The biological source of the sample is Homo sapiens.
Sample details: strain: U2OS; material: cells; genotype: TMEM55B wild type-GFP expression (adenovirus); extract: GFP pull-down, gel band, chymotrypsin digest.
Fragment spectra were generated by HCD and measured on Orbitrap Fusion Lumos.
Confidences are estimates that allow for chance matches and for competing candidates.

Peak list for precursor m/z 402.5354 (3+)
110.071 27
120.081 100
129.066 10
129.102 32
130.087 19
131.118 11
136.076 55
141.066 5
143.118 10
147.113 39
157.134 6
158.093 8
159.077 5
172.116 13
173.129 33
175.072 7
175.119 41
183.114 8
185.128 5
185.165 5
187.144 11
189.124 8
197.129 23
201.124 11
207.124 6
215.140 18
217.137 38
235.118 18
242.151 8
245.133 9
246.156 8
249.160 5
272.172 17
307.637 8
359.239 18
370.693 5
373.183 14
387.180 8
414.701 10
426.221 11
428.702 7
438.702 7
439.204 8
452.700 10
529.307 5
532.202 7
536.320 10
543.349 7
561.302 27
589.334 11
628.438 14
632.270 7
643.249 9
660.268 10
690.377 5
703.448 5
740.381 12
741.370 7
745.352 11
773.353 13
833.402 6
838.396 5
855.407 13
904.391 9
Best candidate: MLQC[Carbamidomethyl]HPHLVA [90%]
Monoisotopic mass: 1204.5845 Da
Precursor mass error: -0.1 ppm
Share of listed intensity explained: 13%
Cleavages seen: 5 of 9
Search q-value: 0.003
Protein match: Polyamine deacetylase HDAC10 (HDAC10, Q969S8)
Taxon: Homo sapiens
Order not shown by the fragments: M1-L2, C4-H5, P6-H7, V9-A10
Annotation:
y2	189.12
y5	536.32
y7	833.40
b2	245.13
b7	904.39
b7++	452.70
a2	217.14
H immonium	110.07